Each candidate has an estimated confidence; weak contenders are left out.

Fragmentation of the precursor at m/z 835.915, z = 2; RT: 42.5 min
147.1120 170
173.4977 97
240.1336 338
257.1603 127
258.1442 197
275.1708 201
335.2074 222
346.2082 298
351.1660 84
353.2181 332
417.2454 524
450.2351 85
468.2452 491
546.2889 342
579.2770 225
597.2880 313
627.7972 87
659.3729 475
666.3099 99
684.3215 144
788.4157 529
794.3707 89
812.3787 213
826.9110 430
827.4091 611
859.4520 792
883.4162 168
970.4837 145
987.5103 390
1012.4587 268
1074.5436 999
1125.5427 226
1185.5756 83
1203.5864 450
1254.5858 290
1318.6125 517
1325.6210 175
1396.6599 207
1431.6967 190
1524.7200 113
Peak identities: 147.11 y(1), 240.13 b(2), 257.16 y(2)-H2O, 258.14 y(2)-NH3, 275.17 y(2), 335.21 b(3)-H2O, 346.21 y(3), 353.22 b(3), 417.25 y(4), 450.24 b(4)-H2O, 468.25 b(4), 546.29 y(5), 579.28 b(5)-H2O, 597.29 b(5), 627.80 b(11)^2+, 659.37 y(6), 666.31 b(6)-H2O, 684.32 b(6), 788.42 y(7), 794.37 b(7)-H2O, 812.38 b(7), 826.91 parent-H2O^2+, 827.41 parent-NH3^2+, 859.45 y(8), 883.42 b(8), 970.48 y(9)-NH3, 987.51 y(9), 1012.46 b(9), 1074.54 y(10), 1125.54 b(10), 1185.58 y(11)-H2O, 1203.59 y(11), 1254.59 b(11), 1318.61 y(12), 1325.62 b(12), 1396.66 b(13), 1431.70 y(13), 1524.72 b(14)
Match: (-17.03)-QKLDESQAELEAAQK
Match confidence: 99%
Molecular formula: C70H115N19O28 | Calculated mass: 1669.8159 Da | Intensity explained: 98% | Cleavages seen: 13 of 14 | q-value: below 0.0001 | Observed mass: 1669.815 Da | Stretches of unproven order: Q1-K2

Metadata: The sample is from Sus scrofa. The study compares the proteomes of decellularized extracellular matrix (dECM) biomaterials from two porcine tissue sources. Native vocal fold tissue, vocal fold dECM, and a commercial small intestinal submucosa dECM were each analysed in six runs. Conditions of this sample: material: vocal fold; treatment: native (not decellularized). The digest was prepared with trypsin. Instrument for these spectra: Orbitrap Fusion.